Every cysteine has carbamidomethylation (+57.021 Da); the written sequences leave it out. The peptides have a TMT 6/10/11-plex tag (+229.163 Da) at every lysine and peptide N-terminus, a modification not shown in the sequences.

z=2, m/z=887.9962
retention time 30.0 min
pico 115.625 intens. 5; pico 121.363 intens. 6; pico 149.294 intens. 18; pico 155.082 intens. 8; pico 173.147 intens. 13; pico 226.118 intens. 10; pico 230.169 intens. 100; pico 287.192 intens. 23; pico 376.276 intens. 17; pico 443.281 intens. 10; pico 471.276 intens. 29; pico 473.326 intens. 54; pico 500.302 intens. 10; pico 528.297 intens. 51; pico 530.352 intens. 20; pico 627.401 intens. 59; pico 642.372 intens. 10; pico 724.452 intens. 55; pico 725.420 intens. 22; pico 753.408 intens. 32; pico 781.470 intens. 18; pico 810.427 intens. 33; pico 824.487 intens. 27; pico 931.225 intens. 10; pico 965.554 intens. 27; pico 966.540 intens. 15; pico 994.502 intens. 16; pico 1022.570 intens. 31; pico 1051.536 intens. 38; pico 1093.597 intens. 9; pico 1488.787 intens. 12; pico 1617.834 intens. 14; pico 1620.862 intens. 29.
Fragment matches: 155.082 [int GP]; 226.118 [int PQ]; 230.169 [cleaved tag]; 287.192 [b1+]; 376.276 [y1+]; 443.281 [a3+]; 471.276 [b3+]; 473.326 [y2+]; 500.302 [a4+]; 528.297 [b4+]; 530.352 [y3+]; 627.401 [y4+]; 724.452 [y5+]; 753.408 [b6+]; 781.470 [y6+]; 810.427 [b7+]; 965.554 [y8+]; 994.502 [b9+]; 1022.570 [y9+]; 1051.536 [b10+]; 1488.787 [y14+]
Possible identities: {"GPSGPQGPSGPPGPK": "99%"}
Theoretical neutral mass: 1773.9779 Da; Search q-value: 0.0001; Protein: Collagen alpha-1(I) chain (Col1a1, P11087); Position in protein: 405-419; Protein's organism: Mus musculus; Residues the ladder does not order: P2-S3, P5-Q6, P8-S9

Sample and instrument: Organisms in this study: Homo sapiens and Mus musculus. Sample details: method: TMT isobaric labelling, high pH reversed-phase fractionation, nanoLC-MS/MS DDA; fraction: fraction 11. Peptides were generated by digestion with trypsin. Fragmentation | HCD.